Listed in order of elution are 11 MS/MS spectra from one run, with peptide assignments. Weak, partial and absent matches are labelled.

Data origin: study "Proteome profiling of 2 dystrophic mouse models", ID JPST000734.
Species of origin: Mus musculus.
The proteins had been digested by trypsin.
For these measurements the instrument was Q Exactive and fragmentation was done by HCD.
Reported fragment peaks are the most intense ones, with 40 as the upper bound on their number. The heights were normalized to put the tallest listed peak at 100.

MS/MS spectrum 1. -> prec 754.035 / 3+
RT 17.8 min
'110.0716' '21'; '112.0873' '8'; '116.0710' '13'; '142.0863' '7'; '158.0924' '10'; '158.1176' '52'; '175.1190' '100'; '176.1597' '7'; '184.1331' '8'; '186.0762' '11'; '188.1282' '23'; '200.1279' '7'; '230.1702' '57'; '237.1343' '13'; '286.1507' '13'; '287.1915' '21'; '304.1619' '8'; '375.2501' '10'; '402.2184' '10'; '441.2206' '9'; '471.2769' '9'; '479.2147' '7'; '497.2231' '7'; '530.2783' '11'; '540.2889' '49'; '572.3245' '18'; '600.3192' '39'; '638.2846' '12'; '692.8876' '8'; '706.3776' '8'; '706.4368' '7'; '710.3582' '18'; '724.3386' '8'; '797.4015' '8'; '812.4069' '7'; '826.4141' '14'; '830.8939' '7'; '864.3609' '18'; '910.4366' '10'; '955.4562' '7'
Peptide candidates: {"(tmt)-GPSEPEEK(tmt)PASDVHER + a calcium ion in place of two protons (+37.947 Da) (site open)": "very likely, 90%"}
Protein match: Obscurin (Obscn, A2AAJ9)
Residues: 6301-6316
Fragment annotation:
'110.0716' '21' "immonium H"; '112.0873' '8' "immonium R-NH3"; '116.0710' '13' "?"; '142.0863' '7' "?"; '158.0924' '10' "y1-NH3"; '158.1176' '52' "?"; '175.1190' '100' "y1"; '176.1597' '7' "?"; '184.1331' '8' "?"; '186.0762' '11' "?"; '188.1282' '23' "?"; '200.1279' '7' "?"; '230.1702' '57' "cleaved tag"; '237.1343' '13' "int. VH"; '286.1507' '13' "y2-H2O"; '287.1915' '21' "b1"; '304.1619' '8' "y2"; '375.2501' '10' "?"; '402.2184' '10' "?"; '441.2206' '9' "y3"; '471.2769' '9' "b3"; '479.2147' '7' "?"; '497.2231' '7' "?"; '530.2783' '11' "?"; '540.2889' '49' "y4"; '572.3245' '18' "a4"; '600.3192' '39' "b4"; '638.2846' '12' "y5-NH3"; '692.8876' '8' "?"; '706.3776' '8' "?"; '706.4368' '7' "?"; '710.3582' '18' "?"; '724.3386' '8' "y6-H2O"; '797.4015' '8' "?"; '812.4069' '7' "?"; '826.4141' '14' "?"; '830.8939' '7' "y12^2"; '864.3609' '18' "b6"; '910.4366' '10' "y8"; '955.4562' '7' "?"

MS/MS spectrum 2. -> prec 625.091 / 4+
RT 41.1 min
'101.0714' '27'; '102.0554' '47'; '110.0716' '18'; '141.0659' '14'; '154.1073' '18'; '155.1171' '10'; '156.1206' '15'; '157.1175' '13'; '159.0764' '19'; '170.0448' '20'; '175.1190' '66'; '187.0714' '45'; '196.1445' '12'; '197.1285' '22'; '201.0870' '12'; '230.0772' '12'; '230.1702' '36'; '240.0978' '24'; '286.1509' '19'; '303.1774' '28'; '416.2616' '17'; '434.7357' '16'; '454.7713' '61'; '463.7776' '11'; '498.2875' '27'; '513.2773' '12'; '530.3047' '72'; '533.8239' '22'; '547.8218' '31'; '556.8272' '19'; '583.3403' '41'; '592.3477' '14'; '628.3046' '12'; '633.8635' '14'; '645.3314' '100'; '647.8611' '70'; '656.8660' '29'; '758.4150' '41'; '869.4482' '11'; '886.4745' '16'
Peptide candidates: {"(tmt)-K(tmt)H(ox)ADSVAELGEQIDNLQR": "likely, 70%"}
Fragment annotation:
'101.0714' '27' "immonium Q"; '102.0554' '47' "immonium E"; '110.0716' '18' "immonium H"; '141.0659' '14' "?"; '154.1073' '18' "?"; '155.1171' '10' "?"; '156.1206' '15' "?"; '157.1175' '13' "?"; '159.0764' '19' "int. AD-CO"; '170.0448' '20' "?"; '175.1190' '66' "y1"; '187.0714' '45' "int. AD"; '196.1445' '12' "?"; '197.1285' '22' "?"; '201.0870' '12' "int. AE"; '230.0772' '12' "int. DN"; '230.1702' '36' "cleaved tag"; '240.0978' '24' "?"; '286.1509' '19' "y2-NH3"; '303.1774' '28' "y2"; '416.2616' '17' "y3"; '434.7357' '16' "y7-H2O^2"; '454.7713' '61' "b4-H2O^2"; '463.7776' '11' "b4^2"; '498.2875' '27' "b5-H2O^2"; '513.2773' '12' "y4-NH3"; '530.3047' '72' "y4"; '533.8239' '22' "?"; '547.8218' '31' "b6-H2O^2"; '556.8272' '19' "b6^2"; '583.3403' '41' "b7-H2O^2"; '592.3477' '14' "b7^2"; '628.3046' '12' "y5-NH3"; '633.8635' '14' "?"; '645.3314' '100' "y5"; '647.8611' '70' "b8-H2O^2"; '656.8660' '29' "b8^2"; '758.4150' '41' "y6"; '869.4482' '11' "y7-NH3"; '886.4745' '16' "y7"

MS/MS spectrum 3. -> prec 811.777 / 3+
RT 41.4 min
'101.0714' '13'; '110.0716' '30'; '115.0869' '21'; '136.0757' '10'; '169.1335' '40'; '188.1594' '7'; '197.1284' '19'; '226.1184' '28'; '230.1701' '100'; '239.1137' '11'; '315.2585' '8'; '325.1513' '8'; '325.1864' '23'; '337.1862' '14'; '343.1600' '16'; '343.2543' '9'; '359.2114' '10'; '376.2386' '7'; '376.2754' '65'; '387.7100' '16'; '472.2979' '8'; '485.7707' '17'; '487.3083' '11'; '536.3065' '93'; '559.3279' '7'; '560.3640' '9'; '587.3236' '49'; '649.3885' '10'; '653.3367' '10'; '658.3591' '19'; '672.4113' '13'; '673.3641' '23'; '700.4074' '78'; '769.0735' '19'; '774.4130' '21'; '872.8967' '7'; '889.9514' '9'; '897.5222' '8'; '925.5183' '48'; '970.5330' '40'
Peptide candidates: {"(tmt)-EK(succ)LPQPVQVDPVTHC(cam)K(tmt)": "very likely, 90%"}
Calculated monoisotopic mass: 2432.3139 Da
Matched intensity: 82%
Backbone bonds with an ion: 9 of 15
Protein match: Integrin beta-1 (Itgb1, P09055)
Residues: 677-692
Stretches of unproven order: P4-Q5, P6-D10, P11-V12
Fragment annotation:
'101.0714' '13' "immonium Q"; '110.0716' '30' "immonium H"; '115.0869' '21' "?"; '136.0757' '10' "?"; '169.1335' '40' "int. PV-CO"; '188.1594' '7' "?"; '197.1284' '19' "int. PV"; '226.1184' '28' "int. PQ"; '230.1701' '100' "cleaved tag"; '239.1137' '11' "int. TH"; '315.2585' '8' "?"; '325.1513' '8' "?"; '325.1864' '23' "int. QPV"; '337.1862' '14' "y3^2"; '343.1600' '16' "int. QVD"; '343.2543' '9' "?"; '359.2114' '10' "b1"; '376.2386' '7' "?"; '376.2754' '65' "y1"; '387.7100' '16' "y4^2"; '472.2979' '8' "?"; '485.7707' '17' "y6^2"; '487.3083' '11' "?"; '536.3065' '93' "y2"; '559.3279' '7' "a2"; '560.3640' '9' "?"; '587.3236' '49' "b2"; '649.3885' '10' "?"; '653.3367' '10' "?"; '658.3591' '19' "?"; '672.4113' '13' "a3"; '673.3641' '23' "y3"; '700.4074' '78' "b3"; '769.0735' '19' "?"; '774.4130' '21' "y4"; '872.8967' '7' "?"; '889.9514' '9' "?"; '897.5222' '8' "a5"; '925.5183' '48' "b5"; '970.5330' '40' "y6"

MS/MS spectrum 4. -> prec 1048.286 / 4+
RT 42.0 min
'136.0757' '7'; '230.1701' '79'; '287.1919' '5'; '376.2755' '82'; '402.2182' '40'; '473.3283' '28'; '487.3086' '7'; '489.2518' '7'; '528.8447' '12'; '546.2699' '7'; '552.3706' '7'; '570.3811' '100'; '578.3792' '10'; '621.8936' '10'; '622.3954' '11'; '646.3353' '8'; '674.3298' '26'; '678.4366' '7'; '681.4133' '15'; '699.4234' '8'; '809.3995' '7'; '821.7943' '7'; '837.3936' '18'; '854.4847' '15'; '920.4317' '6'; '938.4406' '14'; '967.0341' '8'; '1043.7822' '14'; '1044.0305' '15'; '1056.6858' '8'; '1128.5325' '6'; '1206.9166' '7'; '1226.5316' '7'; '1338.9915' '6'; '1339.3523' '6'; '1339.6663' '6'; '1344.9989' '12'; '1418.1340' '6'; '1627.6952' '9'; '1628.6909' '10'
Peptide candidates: {"(tmt)-GDSGQYTC(cam)QATNDVGK(tmt)DMC(cam)SAQLSVK(tmt)EPPK(tmt) isolated at M+2": "near certain, 98%"}
Calculated monoisotopic mass: 4187.1109 Da
Matched intensity: 89%
Backbone bonds with an ion: 18 of 29
Protein match: Titin (Ttn, A2ASS6)
Residues: 7224-7253
Stretches of unproven order: C8-Q9, A10-D13, V14-D17, M18-Q22
Fragment annotation:
'136.0757' '7' "immonium Y"; '230.1701' '79' "cleaved tag"; '287.1919' '5' "b1"; '376.2755' '82' "y1"; '402.2182' '40' "b2"; '473.3283' '28' "y2"; '487.3086' '7' "int. K(tmt)E"; '489.2518' '7' "b3"; '528.8447' '12' "y5^2"; '546.2699' '7' "b4"; '552.3706' '7' "y3-H2O"; '570.3811' '100' "y3"; '578.3792' '10' "y6^2"; '621.8936' '10' "y7^2"; '622.3954' '11' "y7^2 13C"; '646.3353' '8' "a5"; '674.3298' '26' "b5"; '678.4366' '7' "y8^2"; '681.4133' '15' "y4-H2O"; '699.4234' '8' "y4"; '809.3995' '7' "a6"; '821.7943' '7' "?"; '837.3936' '18' "b6"; '854.4847' '15' "y17^3"; '920.4317' '6' "b7-H2O"; '938.4406' '14' "b7"; '967.0341' '8' "y13^2"; '1043.7822' '14' "?"; '1044.0305' '15' "?"; '1056.6858' '8' "y5"; '1128.5325' '6' "b17^2"; '1206.9166' '7' "b27^3"; '1226.5316' '7' "b9"; '1338.9915' '6' "?"; '1339.3523' '6' "?"; '1339.6663' '6' "?"; '1344.9989' '12' "?"; '1418.1340' '6' "?"; '1627.6952' '9' "b13"; '1628.6909' '10' "b13 13C"

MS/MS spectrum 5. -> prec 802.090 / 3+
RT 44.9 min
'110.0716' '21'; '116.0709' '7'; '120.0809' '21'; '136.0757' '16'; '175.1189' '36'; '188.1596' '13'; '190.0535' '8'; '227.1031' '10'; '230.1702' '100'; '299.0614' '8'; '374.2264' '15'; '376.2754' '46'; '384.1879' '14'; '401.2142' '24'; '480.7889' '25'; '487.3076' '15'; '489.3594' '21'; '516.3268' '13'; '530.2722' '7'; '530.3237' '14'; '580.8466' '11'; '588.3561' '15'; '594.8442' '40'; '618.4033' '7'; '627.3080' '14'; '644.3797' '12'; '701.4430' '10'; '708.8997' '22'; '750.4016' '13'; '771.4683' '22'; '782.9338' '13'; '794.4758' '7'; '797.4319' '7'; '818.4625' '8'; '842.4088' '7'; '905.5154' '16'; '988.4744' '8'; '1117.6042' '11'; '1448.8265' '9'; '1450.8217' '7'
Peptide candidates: {"(tmt)-C(cam)K(tmt)VNVEVEFAE(me)PEPER": "very likely, 85%"}
Calculated monoisotopic mass: 2403.2510 Da
Matched intensity: 48%
Backbone bonds with an ion: 8 of 15
Protein match: Titin (Ttn, A2ASS6)
Residues: 1649-1664
Stretches of unproven order: C1-N4, F9-E11, P12-E13, P14-E15
Fragment annotation:
'110.0716' '21' "?"; '116.0709' '7' "?"; '120.0809' '21' "immonium F"; '136.0757' '16' "?"; '175.1189' '36' "y1"; '188.1596' '13' "?"; '190.0535' '8' "?"; '227.1031' '10' "?"; '230.1702' '100' "cleaved tag"; '299.0614' '8' "?"; '374.2264' '15' "?"; '376.2754' '46' "?"; '384.1879' '14' "y3-NH3"; '401.2142' '24' "y3"; '480.7889' '25' "b4^2"; '487.3076' '15' "?"; '489.3594' '21' "?"; '516.3268' '13' "?"; '530.2722' '7' "?"; '530.3237' '14' "b5^2"; '580.8466' '11' "?"; '588.3561' '15' "?"; '594.8442' '40' "b6^2"; '618.4033' '7' "?"; '627.3080' '14' "y5"; '644.3797' '12' "b7^2"; '701.4430' '10' "?"; '708.8997' '22' "b8^2"; '750.4016' '13' "?"; '771.4683' '22' "?"; '782.9338' '13' "?"; '794.4758' '7' "?"; '797.4319' '7' "?"; '818.4625' '8' "?"; '842.4088' '7' "?"; '905.5154' '16' "?"; '988.4744' '8' "y8"; '1117.6042' '11' "?"; '1448.8265' '9' "?"; '1450.8217' '7' "?"

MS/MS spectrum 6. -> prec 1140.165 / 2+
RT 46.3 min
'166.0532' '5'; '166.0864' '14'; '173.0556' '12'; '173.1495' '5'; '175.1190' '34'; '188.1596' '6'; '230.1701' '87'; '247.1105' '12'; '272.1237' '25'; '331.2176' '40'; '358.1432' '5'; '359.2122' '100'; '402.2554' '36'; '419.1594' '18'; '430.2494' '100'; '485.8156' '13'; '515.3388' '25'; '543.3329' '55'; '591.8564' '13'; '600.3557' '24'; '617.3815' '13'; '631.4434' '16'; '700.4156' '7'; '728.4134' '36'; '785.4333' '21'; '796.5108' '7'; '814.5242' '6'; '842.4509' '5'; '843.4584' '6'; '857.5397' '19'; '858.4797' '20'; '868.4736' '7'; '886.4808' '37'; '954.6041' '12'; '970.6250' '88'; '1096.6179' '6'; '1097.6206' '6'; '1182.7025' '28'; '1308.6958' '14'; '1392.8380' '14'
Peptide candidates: {"(tmt)-EAIGQGTPIPDLPEVK(tmt)R isolated at M+1": "near certain, 99%"}
Calculated monoisotopic mass: 2277.3098 Da
Matched intensity: 82%
Backbone bonds with an ion: 12 of 16
Stretches of unproven order: P8-I9, P10-D11, P13-E14, V15-K16
Fragment annotation:
'166.0532' '5' "?"; '166.0864' '14' "?"; '173.0556' '12' "?"; '173.1495' '5' "?"; '175.1190' '34' "y1"; '188.1596' '6' "?"; '230.1701' '87' "cleaved tag"; '247.1105' '12' "?"; '272.1237' '25' "?"; '331.2176' '40' "a1"; '358.1432' '5' "?"; '359.2122' '100' "b1"; '402.2554' '36' "a2"; '419.1594' '18' "?"; '430.2494' '100' "b2"; '485.8156' '13' "?"; '515.3388' '25' "a3"; '543.3329' '55' "b3"; '591.8564' '13' "y8^2"; '600.3557' '24' "b4"; '617.3815' '13' "?"; '631.4434' '16' "y3"; '700.4156' '7' "a5"; '728.4134' '36' "b5"; '785.4333' '21' "b6"; '796.5108' '7' "?"; '814.5242' '6' "?"; '842.4509' '5' "?"; '843.4584' '6' "?"; '857.5397' '19' "y5"; '858.4797' '20' "?"; '868.4736' '7' "b7-H2O"; '886.4808' '37' "b7"; '954.6041' '12' "?"; '970.6250' '88' "y6"; '1096.6179' '6' "b9"; '1097.6206' '6' "b9 13C"; '1182.7025' '28' "y8"; '1308.6958' '14' "b11"; '1392.8380' '14' "y10"

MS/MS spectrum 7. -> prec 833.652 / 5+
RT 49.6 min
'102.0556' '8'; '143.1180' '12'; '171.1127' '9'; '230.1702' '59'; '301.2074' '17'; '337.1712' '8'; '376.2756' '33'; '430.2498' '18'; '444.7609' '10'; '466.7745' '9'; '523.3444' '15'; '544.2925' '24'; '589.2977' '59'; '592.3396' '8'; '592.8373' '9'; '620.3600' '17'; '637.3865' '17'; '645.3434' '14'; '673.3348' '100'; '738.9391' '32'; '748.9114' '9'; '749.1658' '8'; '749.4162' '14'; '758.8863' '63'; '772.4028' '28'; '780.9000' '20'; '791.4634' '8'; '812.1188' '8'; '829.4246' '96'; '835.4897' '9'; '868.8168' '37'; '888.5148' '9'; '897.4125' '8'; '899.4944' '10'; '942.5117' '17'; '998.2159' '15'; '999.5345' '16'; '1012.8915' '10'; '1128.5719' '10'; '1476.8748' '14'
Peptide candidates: {"(tmt)-AENEVGIGEPSLPSRPVVAK(tmt)DPIEPPGPPTNFK(tmt) + a calcium ion in place of two protons (+37.947 Da) (site open)": "very likely, 90%"}
Protein match: Titin (Ttn, A2ASS6)
Residues: 20261-20293
Fragment annotation:
'102.0556' '8' "immonium E"; '143.1180' '12' "int. GI-CO"; '171.1127' '9' "int. GI"; '230.1702' '59' "cleaved tag"; '301.2074' '17' "b1"; '337.1712' '8' "?"; '376.2756' '33' "y1"; '430.2498' '18' "b2"; '444.7609' '10' "?"; '466.7745' '9' "y6^2"; '523.3444' '15' "y2"; '544.2925' '24' "b3"; '589.2977' '59' "?"; '592.3396' '8' "y9^2"; '592.8373' '9' "y9^2 13C"; '620.3600' '17' "y3-NH3"; '637.3865' '17' "y3"; '645.3434' '14' "a4"; '673.3348' '100' "b4"; '738.9391' '32' "?"; '748.9114' '9' "?"; '749.1658' '8' "?"; '749.4162' '14' "?"; '758.8863' '63' "?"; '772.4028' '28' "b5"; '780.9000' '20' "y12^2"; '791.4634' '8' "?"; '812.1188' '8' "?"; '829.4246' '96' "b6"; '835.4897' '9' "y5"; '868.8168' '37' "b21^3"; '888.5148' '9' "?"; '897.4125' '8' "?"; '899.4944' '10' "?"; '942.5117' '17' "b7"; '998.2159' '15' "?"; '999.5345' '16' "b8"; '1012.8915' '10' "y24^3"; '1128.5719' '10' "b9"; '1476.8748' '14' "?"

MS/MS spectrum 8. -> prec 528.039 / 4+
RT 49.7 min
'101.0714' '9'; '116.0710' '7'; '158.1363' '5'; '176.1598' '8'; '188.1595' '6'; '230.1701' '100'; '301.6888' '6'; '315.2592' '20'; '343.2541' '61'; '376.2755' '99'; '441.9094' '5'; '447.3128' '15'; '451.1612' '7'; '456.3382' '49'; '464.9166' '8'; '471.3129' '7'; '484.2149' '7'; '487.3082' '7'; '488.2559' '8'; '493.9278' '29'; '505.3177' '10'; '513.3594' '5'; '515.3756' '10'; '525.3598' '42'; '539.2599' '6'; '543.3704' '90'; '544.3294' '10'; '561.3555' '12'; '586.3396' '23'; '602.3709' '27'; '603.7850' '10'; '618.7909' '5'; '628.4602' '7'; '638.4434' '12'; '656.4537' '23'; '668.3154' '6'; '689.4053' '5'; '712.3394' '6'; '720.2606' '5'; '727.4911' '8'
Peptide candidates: {"(tmt)-ILSLAQEQVGNSPEK(tmt) + a potassium ion in place of a proton (+37.956 Da) (site open)": "very likely, 90%"}
Fragment annotation:
'101.0714' '9' "immonium Q"; '116.0710' '7' "?"; '158.1363' '5' "?"; '176.1598' '8' "?"; '188.1595' '6' "?"; '230.1701' '100' "cleaved tag"; '301.6888' '6' "y3^2"; '315.2592' '20' "a1"; '343.2541' '61' "b1"; '376.2755' '99' "y1"; '441.9094' '5' "?"; '447.3128' '15' "?"; '451.1612' '7' "?"; '456.3382' '49' "b2"; '464.9166' '8' "?"; '471.3129' '7' "?"; '484.2149' '7' "?"; '487.3082' '7' "y2-H2O"; '488.2559' '8' "?"; '493.9278' '29' "?"; '505.3177' '10' "y2"; '513.3594' '5' "?"; '515.3756' '10' "a3"; '525.3598' '42' "b3-H2O"; '539.2599' '6' "?"; '543.3704' '90' "b3"; '544.3294' '10' "?"; '561.3555' '12' "?"; '586.3396' '23' "?"; '602.3709' '27' "y3"; '603.7850' '10' "?"; '618.7909' '5' "y9-H2O^2"; '628.4602' '7' "a4"; '638.4434' '12' "b4-H2O"; '656.4537' '23' "b4"; '668.3154' '6' "?"; '689.4053' '5' "y4"; '712.3394' '6' "?"; '720.2606' '5' "?"; '727.4911' '8' "b5"

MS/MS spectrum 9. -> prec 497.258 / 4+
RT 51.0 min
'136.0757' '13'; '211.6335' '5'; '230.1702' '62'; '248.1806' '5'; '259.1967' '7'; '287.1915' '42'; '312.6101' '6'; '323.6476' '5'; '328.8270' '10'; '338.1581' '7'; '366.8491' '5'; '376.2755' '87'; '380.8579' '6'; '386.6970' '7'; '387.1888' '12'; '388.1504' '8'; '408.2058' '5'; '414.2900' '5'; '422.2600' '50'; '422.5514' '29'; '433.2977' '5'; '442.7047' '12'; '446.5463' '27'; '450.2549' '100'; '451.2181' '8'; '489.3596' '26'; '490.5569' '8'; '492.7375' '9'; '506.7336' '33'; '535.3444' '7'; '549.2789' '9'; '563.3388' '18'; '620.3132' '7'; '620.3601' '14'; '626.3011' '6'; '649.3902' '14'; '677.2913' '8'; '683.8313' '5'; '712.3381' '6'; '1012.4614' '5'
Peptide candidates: {"(tmt)-GYLGPEQLPDC(cam)LK(tmt), carrying a calcium ion in place of two protons (+37.947 Da) at an undetermined site": "very likely, 90%"}
Protein match: Malate dehydrogenase, mitochondrial (Mdh2, P08249)
Residues: 79-91
Fragment annotation:
'136.0757' '13' "immonium Y"; '211.6335' '5' "?"; '230.1702' '62' "cleaved tag"; '248.1806' '5' "?"; '259.1967' '7' "a1"; '287.1915' '42' "b1"; '312.6101' '6' "?"; '323.6476' '5' "?"; '328.8270' '10' "?"; '338.1581' '7' "?"; '366.8491' '5' "?"; '376.2755' '87' "y1"; '380.8579' '6' "?"; '386.6970' '7' "?"; '387.1888' '12' "?"; '388.1504' '8' "?"; '408.2058' '5' "?"; '414.2900' '5' "?"; '422.2600' '50' "a2"; '422.5514' '29' "?"; '433.2977' '5' "?"; '442.7047' '12' "?"; '446.5463' '27' "?"; '450.2549' '100' "b2"; '451.2181' '8' "?"; '489.3596' '26' "y2"; '490.5569' '8' "?"; '492.7375' '9' "?"; '506.7336' '33' "?"; '535.3444' '7' "a3"; '549.2789' '9' "?"; '563.3388' '18' "b3"; '620.3132' '7' "?"; '620.3601' '14' "b4"; '626.3011' '6' "y8-H2O^2"; '649.3902' '14' "y3"; '677.2913' '8' "?"; '683.8313' '5' "y9^2"; '712.3381' '6' "y10^2"; '1012.4614' '5' "b7"

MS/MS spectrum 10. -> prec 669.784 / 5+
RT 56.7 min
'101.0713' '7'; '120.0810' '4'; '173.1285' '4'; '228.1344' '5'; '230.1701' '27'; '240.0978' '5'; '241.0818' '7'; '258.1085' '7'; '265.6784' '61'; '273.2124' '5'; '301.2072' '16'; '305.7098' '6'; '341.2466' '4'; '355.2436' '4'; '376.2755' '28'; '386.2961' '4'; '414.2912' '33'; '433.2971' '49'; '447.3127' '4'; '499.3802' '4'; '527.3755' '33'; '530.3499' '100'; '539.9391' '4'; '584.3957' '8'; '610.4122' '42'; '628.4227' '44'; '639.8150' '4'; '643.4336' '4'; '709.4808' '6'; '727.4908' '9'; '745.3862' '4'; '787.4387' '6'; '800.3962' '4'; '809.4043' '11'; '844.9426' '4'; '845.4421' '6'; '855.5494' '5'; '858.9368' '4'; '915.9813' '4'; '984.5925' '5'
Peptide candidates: {"(tmt)-AITALQDQC(cam)LNMQEK(tmt)VK(tmt)NHGK(tmt) isolated at M+2": "toss-up, 55%"}
Fragment annotation:
'101.0713' '7' "immonium Q"; '120.0810' '4' "?"; '173.1285' '4' "?"; '228.1344' '5' "?"; '230.1701' '27' "cleaved tag"; '240.0978' '5' "?"; '241.0818' '7' "?"; '258.1085' '7' "?"; '265.6784' '61' "?"; '273.2124' '5' "a1"; '301.2072' '16' "b1"; '305.7098' '6' "?"; '341.2466' '4' "?"; '355.2436' '4' "?"; '376.2755' '28' "y1"; '386.2961' '4' "a2"; '414.2912' '33' "b2"; '433.2971' '49' "y2"; '447.3127' '4' "?"; '499.3802' '4' "?"; '527.3755' '33' "?"; '530.3499' '100' "?"; '539.9391' '4' "?"; '584.3957' '8' "?"; '610.4122' '42' "?"; '628.4227' '44' "?"; '639.8150' '4' "?"; '643.4336' '4' "?"; '709.4808' '6' "?"; '727.4908' '9' "?"; '745.3862' '4' "?"; '787.4387' '6' "?"; '800.3962' '4' "?"; '809.4043' '11' "?"; '844.9426' '4' "?"; '845.4421' '6' "?"; '855.5494' '5' "?"; '858.9368' '4' "?"; '915.9813' '4' "?"; '984.5925' '5' "?"

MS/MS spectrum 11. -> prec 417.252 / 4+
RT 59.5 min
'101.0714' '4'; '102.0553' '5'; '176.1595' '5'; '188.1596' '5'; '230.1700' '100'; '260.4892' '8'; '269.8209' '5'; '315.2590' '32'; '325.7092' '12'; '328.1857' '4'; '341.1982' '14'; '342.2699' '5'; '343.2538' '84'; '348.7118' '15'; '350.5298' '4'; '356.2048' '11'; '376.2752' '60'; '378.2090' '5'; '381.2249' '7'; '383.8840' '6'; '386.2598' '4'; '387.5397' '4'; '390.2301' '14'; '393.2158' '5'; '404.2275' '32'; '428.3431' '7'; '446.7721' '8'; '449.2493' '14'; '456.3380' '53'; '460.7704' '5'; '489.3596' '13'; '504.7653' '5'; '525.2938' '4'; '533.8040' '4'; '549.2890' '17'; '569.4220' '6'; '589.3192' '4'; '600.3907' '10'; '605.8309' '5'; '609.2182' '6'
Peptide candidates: no reliable match